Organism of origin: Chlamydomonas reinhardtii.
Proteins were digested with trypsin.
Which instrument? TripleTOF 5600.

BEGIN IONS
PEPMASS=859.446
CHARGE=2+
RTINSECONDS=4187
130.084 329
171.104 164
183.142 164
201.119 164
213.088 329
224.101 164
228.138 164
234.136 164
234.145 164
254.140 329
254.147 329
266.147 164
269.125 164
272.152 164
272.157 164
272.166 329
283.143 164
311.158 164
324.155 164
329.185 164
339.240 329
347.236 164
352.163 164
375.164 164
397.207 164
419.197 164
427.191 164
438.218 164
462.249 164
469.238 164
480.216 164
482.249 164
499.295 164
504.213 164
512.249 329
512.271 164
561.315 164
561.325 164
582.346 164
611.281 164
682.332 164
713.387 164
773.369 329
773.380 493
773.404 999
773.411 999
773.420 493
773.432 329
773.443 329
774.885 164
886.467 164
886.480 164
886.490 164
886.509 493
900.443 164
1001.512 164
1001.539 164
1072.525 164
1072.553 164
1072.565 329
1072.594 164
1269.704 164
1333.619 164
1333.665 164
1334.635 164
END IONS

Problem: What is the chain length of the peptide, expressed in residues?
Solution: 16 residues long.

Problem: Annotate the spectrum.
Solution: 234.145 y2 +SK, 347.236 y3 +L, 462.249 y4 +D, 561.325 y5 +V, 773.404 y7 +PD, 886.490 y8 +I, 1001.512 y9 +D, 1072.553 y10 +A, 1333.619 y12 +NM[Oxidation], 272.157 b3 +VAT, 499.295 b5 +LN, 130.084 y1-NH3, 254.147 b3-H2O, 397.207 int. ADIP

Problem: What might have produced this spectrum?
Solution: VATLNM[Oxidation]ADIPDVDLSK
Probability: 0.99
Other contenders: none

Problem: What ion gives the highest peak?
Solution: m/z 773.404 is assigned as y7, that is, the last 7 residues (PDVDLSK), charge 1+.

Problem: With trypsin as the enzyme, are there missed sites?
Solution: It has none.

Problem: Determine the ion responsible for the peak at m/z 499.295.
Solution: m/z 499.295 is b5: the first 5 residues (VATLN), charge 1+.

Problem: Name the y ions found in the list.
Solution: y2, y3, y4, y5, y7, y8, y9, y10 and y12.